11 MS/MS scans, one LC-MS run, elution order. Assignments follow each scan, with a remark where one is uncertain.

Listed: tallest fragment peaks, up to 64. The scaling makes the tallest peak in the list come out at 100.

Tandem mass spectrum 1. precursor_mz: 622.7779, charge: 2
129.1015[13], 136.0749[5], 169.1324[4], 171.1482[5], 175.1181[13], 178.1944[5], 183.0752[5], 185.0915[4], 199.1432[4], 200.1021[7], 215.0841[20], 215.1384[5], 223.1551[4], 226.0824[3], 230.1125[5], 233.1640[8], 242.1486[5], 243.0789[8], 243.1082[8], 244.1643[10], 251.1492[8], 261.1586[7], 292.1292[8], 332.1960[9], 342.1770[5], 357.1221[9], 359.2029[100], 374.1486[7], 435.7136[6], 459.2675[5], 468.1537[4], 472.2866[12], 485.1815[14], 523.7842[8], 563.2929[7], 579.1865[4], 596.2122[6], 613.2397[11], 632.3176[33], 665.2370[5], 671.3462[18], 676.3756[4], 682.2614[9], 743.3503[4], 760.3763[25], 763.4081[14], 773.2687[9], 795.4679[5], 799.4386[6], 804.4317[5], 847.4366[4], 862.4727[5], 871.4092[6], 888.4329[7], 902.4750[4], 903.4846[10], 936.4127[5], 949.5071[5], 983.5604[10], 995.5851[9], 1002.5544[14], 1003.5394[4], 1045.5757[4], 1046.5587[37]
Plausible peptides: {"C(+57.02)VN(-17.03)QQC(+57.02)IPSR": 0.55, "C(+57.02)VNQ(-17.03)QC(+57.02)IPSR": 0.10}
The site of the modification is ambiguous.
Observed mass: 1243.541 Da
Ions assigned (first sequence):
| m/z | ion |
|---|---|
| 175.1181 | y1 |
| 185.0915 | int PS |
| 226.0824 | int N(-17.03)Q |
| 342.1770 | y3-NH3 |
| 357.1221 | b3 |
| 359.2029 | y3 |
| 435.7136 | y7-H2O++ |
| 468.1537 | b4-NH3 |
| 472.2866 | y4 |
| 485.1815 | b4 |
| 596.2122 | b5-NH3 |
| 613.2397 | b5 |
| 632.3176 | y5 |
| 743.3503 | y6-NH3 |
| 760.3763 | y6 |
| 773.2687 | b6 |
| 871.4092 | y7-NH3 |
| 888.4329 | y7 |

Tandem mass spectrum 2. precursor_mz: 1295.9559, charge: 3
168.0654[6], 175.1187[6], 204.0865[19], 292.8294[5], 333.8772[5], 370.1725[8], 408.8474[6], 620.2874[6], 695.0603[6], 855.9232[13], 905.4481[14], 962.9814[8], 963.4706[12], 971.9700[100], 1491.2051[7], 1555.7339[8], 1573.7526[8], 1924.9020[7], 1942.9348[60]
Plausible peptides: {"ADALYELDENGNSRAPFIRNIIM(+15.99)HEGSWGISHTR": 0.35}
Observed mass: 3884.846 Da
Ions assigned:
| m/z | ion |
|---|---|
| 175.1187 | y1 |
| 1555.7339 | y27++ |

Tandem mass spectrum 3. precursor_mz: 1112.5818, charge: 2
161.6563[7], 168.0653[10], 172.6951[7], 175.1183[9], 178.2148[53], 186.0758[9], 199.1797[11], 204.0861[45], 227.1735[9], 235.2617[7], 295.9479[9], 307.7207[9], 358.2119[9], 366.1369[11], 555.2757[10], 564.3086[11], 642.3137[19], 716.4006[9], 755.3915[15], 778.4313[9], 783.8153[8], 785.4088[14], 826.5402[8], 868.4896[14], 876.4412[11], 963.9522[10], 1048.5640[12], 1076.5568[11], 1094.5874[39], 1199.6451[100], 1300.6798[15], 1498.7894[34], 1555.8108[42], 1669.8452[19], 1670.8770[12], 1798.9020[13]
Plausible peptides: {"IIAEGANGPTTPEAD(-18.01)KIFLER": 0.30, "IIAEGANGPTTPE(-18.01)ADKIFLER": 0.05}
The site of the modification is ambiguous.
Observed mass: 2223.149 Da
Ions assigned (first sequence):
| m/z | ion |
|---|---|
| 175.1183 | y1 |
| 199.1797 | a2 |
| 227.1735 | b2 |
| 564.3086 | y4 |
| 1199.6451 | y10 |
| 1300.6798 | y11 |
| 1498.7894 | y13 |
| 1555.8108 | y14 |
| 1669.8452 | y15 |

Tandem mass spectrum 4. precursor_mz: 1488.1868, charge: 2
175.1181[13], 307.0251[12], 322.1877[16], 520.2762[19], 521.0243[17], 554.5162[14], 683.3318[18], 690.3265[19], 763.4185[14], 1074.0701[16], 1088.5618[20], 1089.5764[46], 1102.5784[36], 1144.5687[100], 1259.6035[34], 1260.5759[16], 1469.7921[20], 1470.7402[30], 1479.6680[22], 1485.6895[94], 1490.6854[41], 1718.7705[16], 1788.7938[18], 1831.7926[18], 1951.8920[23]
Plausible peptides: {"YKVEYPIMYSTDPEN(+0.98)GHIFNC(+57.02)IQR": 0.90}
PTMs: deamidation on N15 and carbamidomethylation on C21
Intensity explained: 61%
Bonds covered: 9 of 23
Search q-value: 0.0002
Observed mass: 2974.359 Da
Ions assigned:
| m/z | ion |
|---|---|
| 175.1181 | y1 |
| 520.2762 | b4 |
| 683.3318 | b5 |
| 690.3265 | y5 |
| 1144.5687 | y9 |
| 1259.6035 | y10 |
| 1479.6680 | prec-NH3++ |
| 1485.6895 | y12 |
| 1490.6854 | b12 |
| 1788.7938 | y15 |
| 1831.7926 | b15 |
| 1951.8920 | y16 |

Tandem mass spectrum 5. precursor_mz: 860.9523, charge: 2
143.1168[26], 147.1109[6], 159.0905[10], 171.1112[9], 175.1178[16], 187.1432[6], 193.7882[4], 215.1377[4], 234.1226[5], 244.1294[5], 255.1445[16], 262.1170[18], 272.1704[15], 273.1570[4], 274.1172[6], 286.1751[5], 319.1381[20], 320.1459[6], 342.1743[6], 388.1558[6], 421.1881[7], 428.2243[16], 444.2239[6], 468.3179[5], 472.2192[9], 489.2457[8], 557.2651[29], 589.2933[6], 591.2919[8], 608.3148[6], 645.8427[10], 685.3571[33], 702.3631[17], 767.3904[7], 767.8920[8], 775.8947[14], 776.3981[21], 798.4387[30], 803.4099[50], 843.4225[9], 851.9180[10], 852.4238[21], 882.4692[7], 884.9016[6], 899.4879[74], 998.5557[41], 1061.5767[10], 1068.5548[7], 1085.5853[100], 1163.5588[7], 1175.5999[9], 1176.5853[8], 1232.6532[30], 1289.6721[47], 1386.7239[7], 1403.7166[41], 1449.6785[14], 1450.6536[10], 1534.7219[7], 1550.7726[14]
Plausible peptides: {"GIFNGFSVTLKED(-18.01)GVR": 0.85}
PTMs: dehydration on D13
Intensity explained: 67%
Bonds covered: 12 of 15
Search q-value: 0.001
Observed mass: 1719.890 Da
Ions assigned:
| m/z | ion |
|---|---|
| 143.1168 | a2 |
| 171.1112 | b2 |
| 175.1178 | y1 |
| 187.1432 | int TL-CO |
| 215.1377 | int TL |
| 234.1226 | int FN-CO |
| 262.1170 | int FN |
| 319.1381 | int FNG |
| 428.2243 | y4 |
| 472.2192 | b5-NH3 |
| 489.2457 | b5 |
| 557.2651 | y5 |
| 608.3148 | y11-NH3++ |
| 685.3571 | y6 |
| 702.3631 | y13++ |
| 775.8947 | y14++ |
| 776.3981 | y14++ isotope |
| 798.4387 | y7 |
| 882.4692 | y8-NH3 |
| 899.4879 | y8 |
| 998.5557 | y9 |
| 1068.5548 | y10-NH3 |
| 1085.5853 | y10 |
| 1232.6532 | y11 |
| 1289.6721 | y12 |
| 1403.7166 | y13 |
| 1550.7726 | y14 |

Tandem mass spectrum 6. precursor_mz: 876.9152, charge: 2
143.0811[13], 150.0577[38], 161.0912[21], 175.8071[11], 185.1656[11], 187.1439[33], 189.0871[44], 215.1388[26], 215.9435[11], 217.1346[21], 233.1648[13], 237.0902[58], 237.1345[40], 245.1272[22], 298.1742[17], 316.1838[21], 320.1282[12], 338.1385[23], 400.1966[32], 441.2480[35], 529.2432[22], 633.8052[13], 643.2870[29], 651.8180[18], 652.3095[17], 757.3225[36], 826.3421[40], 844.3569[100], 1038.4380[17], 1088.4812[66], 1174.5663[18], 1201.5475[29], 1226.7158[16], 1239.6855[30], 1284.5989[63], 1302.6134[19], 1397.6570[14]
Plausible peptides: {"VHYENNSPFLTITSM": 0.99}
PTMs: none
Intensity explained: 79%
Bonds covered: 12 of 14
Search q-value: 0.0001
Observed mass: 1751.816 Da
Ions assigned:
| m/z | ion |
|---|---|
| 150.0577 | y1 |
| 161.0912 | int TS-CO |
| 187.1439 | int LT-CO |
| 189.0871 | int TS |
| 215.1388 | int LT |
| 217.1346 | int PF-CO |
| 237.0902 | y2 |
| 237.1345 | b2 |
| 245.1272 | int PF |
| 298.1742 | int TIT-H2O |
| 316.1838 | int TIT |
| 320.1282 | y3-H2O |
| 338.1385 | y3 |
| 400.1966 | b3 |
| 529.2432 | b4 |
| 643.2870 | b5 |
| 651.8180 | b11++ |
| 757.3225 | b6 |
| 826.3421 | b7-H2O |
| 844.3569 | b7 |
| 1088.4812 | b9 |
| 1201.5475 | b10 |
| 1284.5989 | b11-H2O |
| 1302.6134 | b11 |

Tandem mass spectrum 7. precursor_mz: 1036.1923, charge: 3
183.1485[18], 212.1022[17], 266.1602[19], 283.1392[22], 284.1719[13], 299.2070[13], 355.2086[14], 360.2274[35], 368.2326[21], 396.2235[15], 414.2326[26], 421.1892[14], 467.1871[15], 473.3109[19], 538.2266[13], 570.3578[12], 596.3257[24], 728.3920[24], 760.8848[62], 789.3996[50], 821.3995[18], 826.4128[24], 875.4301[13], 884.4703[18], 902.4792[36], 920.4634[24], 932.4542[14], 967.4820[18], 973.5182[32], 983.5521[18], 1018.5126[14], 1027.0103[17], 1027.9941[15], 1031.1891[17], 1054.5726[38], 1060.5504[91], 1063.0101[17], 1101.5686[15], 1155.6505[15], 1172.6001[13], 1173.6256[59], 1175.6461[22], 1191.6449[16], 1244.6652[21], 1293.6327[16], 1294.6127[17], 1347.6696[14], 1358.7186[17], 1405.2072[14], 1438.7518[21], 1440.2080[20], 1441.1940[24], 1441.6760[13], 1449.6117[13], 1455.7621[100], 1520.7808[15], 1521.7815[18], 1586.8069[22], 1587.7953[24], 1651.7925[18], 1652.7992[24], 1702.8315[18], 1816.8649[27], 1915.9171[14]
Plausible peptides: {"KVADALTNAVAHVDDMPNALSALSD(-18.01)LHAHK": 0.65, "KVADALTNAVAHVDDMPNALSALS(-18.01)DLHAHK": 0.20}
The site of the modification is ambiguous.
Observed mass: 3105.555 Da
Ions assigned (first sequence):
| m/z | ion |
|---|---|
| 212.1022 | int PN |
| 266.1602 | y2-H2O |
| 283.1392 | int PNA |
| 284.1719 | y2 |
| 299.2070 | b3 |
| 355.2086 | y3 |
| 396.2235 | b4-H2O |
| 414.2326 | b4 |
| 467.1871 | int HVDD |
| 596.3257 | b12++ |
| 728.3920 | y14++ |
| 760.8848 | b15++ |
| 789.3996 | y7 |
| 826.4128 | b16++ |
| 884.4703 | b9 |
| 902.4792 | y8 |
| 967.4820 | b19++ |
| 973.5182 | y9 |
| 983.5521 | b10 |
| 1027.0103 | y19++ |
| 1054.5726 | b11 |
| 1060.5504 | y10 |
| 1173.6256 | y11 |
| 1191.6449 | b12 |
| 1244.6652 | y12 |
| 1358.7186 | y13 |
| 1438.7518 | y14-NH3 |
| 1440.2080 | y28++ |
| 1455.7621 | y14 |
| 1520.7808 | b15 |
| 1521.7815 | b15 isotope |
| 1586.8069 | y15 |
| 1651.7925 | b16 |
| 1652.7992 | b16 isotope |
| 1816.8649 | y17 |
| 1915.9171 | y18 |

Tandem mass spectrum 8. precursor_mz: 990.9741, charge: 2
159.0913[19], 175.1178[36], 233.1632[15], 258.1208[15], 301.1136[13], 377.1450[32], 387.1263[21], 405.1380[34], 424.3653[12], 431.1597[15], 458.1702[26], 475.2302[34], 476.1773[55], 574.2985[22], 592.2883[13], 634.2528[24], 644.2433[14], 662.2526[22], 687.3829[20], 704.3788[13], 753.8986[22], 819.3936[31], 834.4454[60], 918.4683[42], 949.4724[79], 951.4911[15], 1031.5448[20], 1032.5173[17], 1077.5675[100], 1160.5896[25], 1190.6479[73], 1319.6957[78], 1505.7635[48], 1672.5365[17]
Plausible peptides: {"D(-18.01)GSYAWEIKDFLVGQDR": 0.65, "DGS(-18.01)YAWEIKDFLVGQDR": 0.20}
The site of the modification is ambiguous.
Observed mass: 1979.934 Da
Ions assigned (first sequence):
| m/z | ion |
|---|---|
| 159.0913 | Imm-W |
| 175.1178 | y1 |
| 301.1136 | int GQD |
| 377.1450 | a4 |
| 387.1263 | b4-H2O |
| 405.1380 | b4 |
| 458.1702 | b5-H2O |
| 475.2302 | y4 |
| 476.1773 | b5 |
| 574.2985 | y5 |
| 644.2433 | b6-H2O |
| 662.2526 | b6 |
| 687.3829 | y6 |
| 834.4454 | y7 |
| 949.4724 | y8 |
| 1077.5675 | y9 |
| 1190.6479 | y10 |
| 1319.6957 | y11 |
| 1505.7635 | y12 |

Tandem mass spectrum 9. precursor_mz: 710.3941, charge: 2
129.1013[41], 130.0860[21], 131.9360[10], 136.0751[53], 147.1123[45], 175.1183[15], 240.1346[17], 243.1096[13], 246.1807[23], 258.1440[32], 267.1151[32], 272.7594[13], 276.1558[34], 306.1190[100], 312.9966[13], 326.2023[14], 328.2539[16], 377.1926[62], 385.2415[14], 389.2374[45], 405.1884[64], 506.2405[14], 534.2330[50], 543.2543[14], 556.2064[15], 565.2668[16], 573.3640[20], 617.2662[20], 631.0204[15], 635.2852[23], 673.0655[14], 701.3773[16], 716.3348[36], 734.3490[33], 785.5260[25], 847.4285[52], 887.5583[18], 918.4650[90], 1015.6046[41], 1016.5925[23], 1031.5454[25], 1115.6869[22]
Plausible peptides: {"(-18.01)-EGHVETVLALLEK": 0.75}
Observed mass: 1418.774 Da
Ions assigned:
| m/z | ion |
|---|---|
| 129.1013 | y1-H2O |
| 130.0860 | y1-NH3 |
| 147.1123 | y1 |
| 258.1440 | y2-H2O |
| 276.1558 | y2 |
| 306.1190 | b3 |
| 377.1926 | a4 |
| 389.2374 | y3 |
| 405.1884 | b4 |
| 534.2330 | b5 |
| 573.3640 | y5 |
| 617.2662 | b6-H2O |
| 635.2852 | b6 |
| 701.3773 | prec-H2O++ |
| 716.3348 | b7-H2O |
| 734.3490 | b7 |
| 785.5260 | y7 |
| 847.4285 | b8 |
| 918.4650 | b9 |
| 1015.6046 | y9 |
| 1031.5454 | b10 |

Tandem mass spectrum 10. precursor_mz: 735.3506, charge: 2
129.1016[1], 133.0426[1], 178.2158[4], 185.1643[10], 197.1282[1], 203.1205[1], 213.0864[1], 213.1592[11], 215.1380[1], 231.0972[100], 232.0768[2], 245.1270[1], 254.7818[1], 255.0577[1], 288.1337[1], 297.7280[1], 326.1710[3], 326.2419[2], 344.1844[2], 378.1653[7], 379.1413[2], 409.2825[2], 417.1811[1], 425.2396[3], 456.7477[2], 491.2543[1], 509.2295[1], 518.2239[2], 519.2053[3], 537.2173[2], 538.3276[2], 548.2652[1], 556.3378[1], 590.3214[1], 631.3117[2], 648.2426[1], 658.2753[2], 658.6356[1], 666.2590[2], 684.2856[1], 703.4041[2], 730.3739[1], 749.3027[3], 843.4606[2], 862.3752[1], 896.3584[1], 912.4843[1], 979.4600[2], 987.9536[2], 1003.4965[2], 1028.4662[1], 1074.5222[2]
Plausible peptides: {"IVITEFGTC(+57.02)AFPD": 0.99}
PTMs: carbamidomethylation on C9
Intensity explained: 76%
Bonds covered: 6 of 12
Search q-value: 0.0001
Observed mass: 1468.687 Da
Ions assigned:
| m/z | ion |
|---|---|
| 133.0426 | Imm-C(cam) |
| 185.1643 | a2 |
| 197.1282 | int IT-H2O |
| 213.0864 | y2-H2O |
| 213.1592 | b2 |
| 215.1380 | int IT |
| 231.0972 | y2 |
| 232.0768 | int C(+57.02)A |
| 245.1270 | int FP |
| 326.2419 | b3 |
| 378.1653 | y3 |
| 379.1413 | int C(+57.02)AF |
| 409.2825 | b4-H2O |
| 538.3276 | b5-H2O |
| 556.3378 | b5 |
| 703.4041 | b6 |
| 749.3027 | y7-H2O |
| 843.4606 | b8-H2O |
| 896.3584 | y8-H2O |
| 1003.4965 | b9-H2O |
| 1074.5222 | b10-H2O |

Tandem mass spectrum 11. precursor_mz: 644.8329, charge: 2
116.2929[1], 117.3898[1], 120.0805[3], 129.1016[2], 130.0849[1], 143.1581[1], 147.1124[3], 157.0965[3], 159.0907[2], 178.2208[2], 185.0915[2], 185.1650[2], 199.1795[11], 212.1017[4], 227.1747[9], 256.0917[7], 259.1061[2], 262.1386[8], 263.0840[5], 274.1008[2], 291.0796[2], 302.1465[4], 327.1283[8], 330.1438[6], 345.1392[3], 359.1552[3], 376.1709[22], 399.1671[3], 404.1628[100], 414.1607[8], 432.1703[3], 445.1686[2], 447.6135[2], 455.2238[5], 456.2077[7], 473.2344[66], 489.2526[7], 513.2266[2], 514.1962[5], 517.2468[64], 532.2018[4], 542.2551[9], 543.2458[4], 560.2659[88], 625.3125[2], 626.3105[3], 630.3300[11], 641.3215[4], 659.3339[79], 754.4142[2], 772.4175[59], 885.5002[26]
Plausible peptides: {"C(+39.99)FILLVSPNDK": 0.75}
Observed mass: 1287.651 Da
Ions assigned:
| m/z | ion |
|---|---|
| 120.0805 | Imm-F |
| 129.1016 | y1-H2O |
| 130.0849 | y1-NH3 |
| 147.1124 | y1 |
| 157.0965 | int SP-CO |
| 185.0915 | int SP |
| 199.1795 | int IL-CO |
| 212.1017 | int PN |
| 227.1747 | int IL |
| 262.1386 | y2 |
| 263.0840 | a2 |
| 291.0796 | b2 |
| 327.1283 | int PND |
| 359.1552 | y3-NH3 |
| 376.1709 | a3 |
| 404.1628 | b3 |
| 414.1607 | int SPND |
| 455.2238 | y4-H2O |
| 456.2077 | y4-NH3 |
| 473.2344 | y4 |
| 489.2526 | a4 |
| 517.2468 | b4 |
| 542.2551 | y5-H2O |
| 560.2659 | y5 |
| 630.3300 | b5 |
| 641.3215 | y6-H2O |
| 659.3339 | y6 |
| 754.4142 | y7-H2O |
| 772.4175 | y7 |
| 885.5002 | y8 |

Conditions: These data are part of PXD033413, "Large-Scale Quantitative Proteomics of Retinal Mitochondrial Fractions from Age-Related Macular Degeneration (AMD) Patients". The sample is from Homo sapiens. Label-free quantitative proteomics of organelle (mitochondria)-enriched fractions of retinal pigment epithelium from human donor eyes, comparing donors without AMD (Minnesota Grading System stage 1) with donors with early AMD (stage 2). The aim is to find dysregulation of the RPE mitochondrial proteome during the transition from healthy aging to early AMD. Sample details: material: retinal pigment epithelium, organelle-enriched fraction; clinical group: no AMD (Minnesota Grading System stage 1). The proteins underwent trypsin digestion. The measurements were made on Orbitrap Fusion Lumos.